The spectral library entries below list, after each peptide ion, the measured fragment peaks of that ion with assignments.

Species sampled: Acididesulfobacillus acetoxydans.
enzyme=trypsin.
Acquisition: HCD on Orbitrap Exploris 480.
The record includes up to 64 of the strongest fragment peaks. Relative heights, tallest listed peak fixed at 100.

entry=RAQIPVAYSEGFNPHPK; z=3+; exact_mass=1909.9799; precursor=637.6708
mz 736.451 intensity 100 b7
mz 136.076 intensity 78 imm. Y
mz 469.291 intensity 63 b4
mz 665.413 intensity 54 b6
mz 1012.490 intensity 46 y9
mz 796.413 intensity 46 y7
mz 283.676 intensity 31 b5²⁺
mz 478.280 intensity 23 y4
mz 925.458 intensity 23 y8
mz 244.167 intensity 23 y2
mz 899.513 intensity 20 b8
mz 129.103 intensity 18 y1-H2O
mz 1175.559 intensity 15 y10
mz 708.457 intensity 14 a7
mz 368.728 intensity 12 b7²⁺
mz 1246.593 intensity 12 y11
mz 592.325 intensity 11 y5
mz 120.081 intensity 10 imm. F
mz 739.387 intensity 10 y6
mz 441.295 intensity 9 a4
mz 1014.517 intensity 9
mz 235.119 intensity 8 internal PH
mz 356.207 intensity 8 b3
mz 333.210 intensity 8 b6²⁺
mz 871.519 intensity 8 a8
mz 102.055 intensity 8 imm. E
mz 506.748 intensity 7 y9²⁺
mz 381.227 intensity 6 y3
mz 986.548 intensity 6 b9
mz 1172.612 intensity 6 b11
mz 968.535 intensity 6 b9-H2O
mz 769.329 intensity 6
mz 217.082 intensity 6 internal SE
mz 901.477 intensity 5
mz 893.485 intensity 5
mz 268.167 intensity 5 internal PVA
mz 907.451 intensity 5 y8-H2O
mz 857.960 intensity 5
mz 740.402 intensity 5
mz 207.115 intensity 5
mz 189.088 intensity 5 internal SE-CO
mz 233.095 intensity 4 internal YS-H2O
mz 169.134 intensity 4 internal PV-CO
mz 493.782 intensity 4 b9²⁺
mz 1173.595 intensity 4
mz 147.114 intensity 4 y1
mz 288.203 intensity 4
mz 251.104 intensity 4 internal YS
mz 1015.554 intensity 4
mz 890.453 intensity 4
mz 553.253 intensity 4
mz 848.962 intensity 4
mz 319.213 intensity 4
mz 682.294 intensity 4
mz 223.109 intensity 4 internal YS-CO
mz 454.235 intensity 4
mz 588.281 intensity 4 y10²⁺
mz 274.105 intensity 4 internal SEG
mz 304.130 intensity 3
mz 744.375 intensity 3
mz 197.130 intensity 3 internal PV
mz 1115.597 intensity 3 b10
mz 450.261 intensity 3 b8²⁺
mz 110.072 intensity 3 imm. H
END
Confidence in the match: 0.99

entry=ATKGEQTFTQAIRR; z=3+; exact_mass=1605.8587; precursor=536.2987
mz 653.849 intensity 100 y11²⁺
mz 129.103 intensity 53
mz 717.897 intensity 32 y12²⁺
mz 478.935 intensity 31 y12³⁺
mz 741.392 intensity 19
mz 854.476 intensity 18
mz 943.513 intensity 15
mz 527.278 intensity 12
mz 512.613 intensity 12
mz 473.259 intensity 11
mz 560.818 intensity 10 y9²⁺
mz 175.121 intensity 10 y1
mz 561.327 intensity 10
mz 512.954 intensity 9
mz 530.629 intensity 8 p-NH3³⁺
mz 472.263 intensity 8
mz 145.099 intensity 8 a2
mz 120.067 intensity 7
mz 846.475 intensity 7
mz 147.114 intensity 7
mz 479.789 intensity 7
mz 530.297 intensity 7 p-H2O³⁺
mz 173.094 intensity 6 b2
mz 230.152 intensity 6
mz 625.346 intensity 6 y10²⁺
mz 528.309 intensity 5
mz 626.390 intensity 5 y5-NH3
mz 528.804 intensity 5
mz 855.497 intensity 5
mz 845.469 intensity 5
mz 219.136 intensity 5
mz 471.761 intensity 5
mz 768.926 intensity 4
mz 836.472 intensity 4
mz 496.795 intensity 4 y8²⁺
mz 645.343 intensity 4 y11-NH3²⁺
mz 129.115 intensity 4 imm. R
mz 709.396 intensity 4 y12-NH3²⁺
mz 518.755 intensity 4
mz 110.072 intensity 4
mz 524.956 intensity 4
mz 185.129 intensity 3
mz 683.376 intensity 3
mz 768.417 intensity 3 y13²⁺
mz 509.950 intensity 3
mz 826.476 intensity 3
mz 717.402 intensity 3
mz 837.460 intensity 3
mz 100.077 intensity 3
mz 655.370 intensity 3
mz 810.452 intensity 3
mz 130.088 intensity 3
mz 185.168 intensity 3
mz 444.263 intensity 3
mz 942.528 intensity 3
mz 506.952 intensity 3
mz 507.293 intensity 3
mz 727.430 intensity 3 y6-NH3
mz 120.082 intensity 3 imm. F
mz 229.097 intensity 3
mz 644.401 intensity 3
mz 515.950 intensity 3
mz 516.305 intensity 3
mz 887.537 intensity 3
END
Confidence in the match: 0.99

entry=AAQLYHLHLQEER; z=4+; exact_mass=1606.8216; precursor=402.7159
mz 120.082 intensity 100
mz 177.103 intensity 94
mz 173.130 intensity 76
mz 604.372 intensity 72
mz 731.408 intensity 69
mz 143.119 intensity 43
mz 187.072 intensity 38
mz 830.475 intensity 34
mz 415.744 intensity 33
mz 171.114 intensity 32
mz 660.373 intensity 26
mz 102.056 intensity 26 imm. E
mz 129.103 intensity 25
mz 483.585 intensity 25
mz 205.099 intensity 25
mz 110.072 intensity 23 imm. H
mz 618.319 intensity 23
mz 157.134 intensity 23
mz 136.076 intensity 22 imm. Y
mz 500.798 intensity 22
mz 175.120 intensity 22 y1
mz 831.497 intensity 22
mz 811.407 intensity 19 y6
mz 745.385 intensity 18
mz 612.816 intensity 18 y9²⁺
mz 115.087 intensity 17 a2
mz 617.306 intensity 17
mz 675.350 intensity 16
mz 531.286 intensity 16 y8²⁺
mz 674.355 intensity 16 y5
mz 561.269 intensity 16 y4
mz 251.152 intensity 13
mz 366.209 intensity 13 b4-H2O
mz 483.255 intensity 13
mz 724.876 intensity 13 y11-NH3²⁺
mz 669.353 intensity 13 y10²⁺
mz 171.151 intensity 12
mz 159.077 intensity 12
mz 505.245 intensity 12
mz 276.136 intensity 12
mz 691.314 intensity 12
mz 744.383 intensity 12
mz 170.046 intensity 12
mz 924.504 intensity 11 y7
mz 547.823 intensity 11
mz 491.281 intensity 11
mz 201.125 intensity 11
mz 165.103 intensity 10
mz 101.072 intensity 10 imm. Q
mz 812.421 intensity 10
mz 141.067 intensity 10
mz 130.050 intensity 10
mz 603.319 intensity 9
mz 295.671 intensity 9
mz 234.147 intensity 9
mz 773.461 intensity 9
mz 304.165 intensity 9 y2
mz 200.105 intensity 9
mz 143.082 intensity 9 b2
mz 434.737 intensity 8
mz 657.341 intensity 8
mz 465.780 intensity 8
mz 465.279 intensity 8
mz 199.145 intensity 8
END
Confidence in the match: 0.99

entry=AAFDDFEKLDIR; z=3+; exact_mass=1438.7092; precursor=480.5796
mz 288.205 intensity 100 y2
mz 120.081 intensity 72 imm. F
mz 115.087 intensity 65 a2
mz 649.328 intensity 45 y10²⁺
mz 575.795 intensity 38 y9²⁺
mz 143.082 intensity 33 b2
mz 644.412 intensity 22 y5
mz 773.451 intensity 21 y6
mz 1010.447 intensity 20
mz 378.133 intensity 20 internal FDD
mz 518.280 intensity 20 y8²⁺
mz 129.103 intensity 19
mz 175.120 intensity 18 y1
mz 684.842 intensity 16 y11²⁺
mz 191.120 intensity 14 internal AF-CO
mz 516.323 intensity 14 y4
mz 263.105 intensity 13 internal FD
mz 235.109 intensity 12 internal FD-CO
mz 460.765 intensity 11 y7²⁺
mz 1035.555 intensity 10 y8
mz 173.130 intensity 10
mz 685.352 intensity 10
mz 920.523 intensity 9 y7
mz 403.232 intensity 9 y3
mz 1150.576 intensity 9 y9
mz 1081.486 intensity 8
mz 863.387 intensity 8
mz 564.650 intensity 7
mz 748.362 intensity 7
mz 445.749 intensity 6
mz 633.326 intensity 6
mz 357.216 intensity 6 internal KLD
mz 147.113 intensity 6
mz 288.244 intensity 5
mz 615.327 intensity 5
mz 517.317 intensity 5
mz 157.135 intensity 5
mz 120.092 intensity 5
mz 115.097 intensity 5
mz 602.676 intensity 5
mz 890.482 intensity 5
mz 101.072 intensity 5
mz 240.137 intensity 5
mz 777.416 intensity 5
mz 277.120 intensity 5 internal FE
mz 217.099 intensity 5
mz 676.417 intensity 4
mz 201.126 intensity 4
mz 1082.466 intensity 4
mz 449.171 intensity 4 internal AFDD
mz 219.115 intensity 4 internal AF
mz 566.788 intensity 4 y9-H2O²⁺
mz 747.398 intensity 4
mz 825.518 intensity 4
mz 507.174 intensity 4 internal DDFE
mz 436.746 intensity 4
mz 185.129 intensity 4
mz 129.067 intensity 4
mz 143.119 intensity 4
mz 579.821 intensity 4
mz 129.114 intensity 3 imm. R
mz 446.795 intensity 3
mz 589.352 intensity 3
mz 104.053 intensity 3
END
Confidence in the match: 0.99

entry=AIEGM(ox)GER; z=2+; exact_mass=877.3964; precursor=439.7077
mz 157.134 intensity 100 a2
mz 630.287 intensity 74 y6-CH4SO
mz 694.284 intensity 64 y6
mz 631.313 intensity 52
mz 204.135 intensity 50
mz 711.381 intensity 47
mz 219.081 intensity 46
mz 168.078 intensity 36
mz 614.327 intensity 35
mz 356.195 intensity 34
mz 129.103 intensity 33
mz 565.243 intensity 31 y5
mz 171.077 intensity 29
mz 502.276 intensity 28
mz 185.130 intensity 23 b2
mz 501.246 intensity 21 y5-CH4SO
mz 175.120 intensity 21 y1
mz 276.176 intensity 19
mz 374.217 intensity 18
mz 663.375 intensity 16
mz 306.643 intensity 14
mz 147.114 intensity 12
mz 404.199 intensity 11
mz 275.173 intensity 11
mz 535.278 intensity 11
mz 246.156 intensity 11
mz 186.126 intensity 11
mz 247.077 intensity 10
mz 749.394 intensity 9
mz 613.309 intensity 9
mz 303.179 intensity 8
mz 140.083 intensity 8
mz 430.735 intensity 8
mz 612.274 intensity 8
mz 307.667 intensity 8
mz 130.087 intensity 8
mz 517.275 intensity 7
mz 189.089 intensity 7
mz 633.312 intensity 7
mz 446.237 intensity 7
mz 110.072 intensity 7
mz 235.109 intensity 7
mz 361.182 intensity 7 y3
mz 266.115 intensity 6
mz 207.114 intensity 6
mz 104.053 intensity 6 imm. M
mz 136.076 intensity 6
mz 778.400 intensity 6
mz 102.055 intensity 5 imm. E
mz 217.083 intensity 5
mz 648.356 intensity 5
mz 676.276 intensity 5 y6-H2O
mz 651.322 intensity 5
mz 375.210 intensity 5
mz 286.155 intensity 4 y2-H2O
mz 693.359 intensity 4
mz 628.352 intensity 4
mz 335.174 intensity 4
mz 357.191 intensity 4
mz 603.267 intensity 4
mz 615.309 intensity 4
mz 129.067 intensity 4
mz 101.072 intensity 4
mz 772.347 intensity 4
END
Confidence in the match: 0.95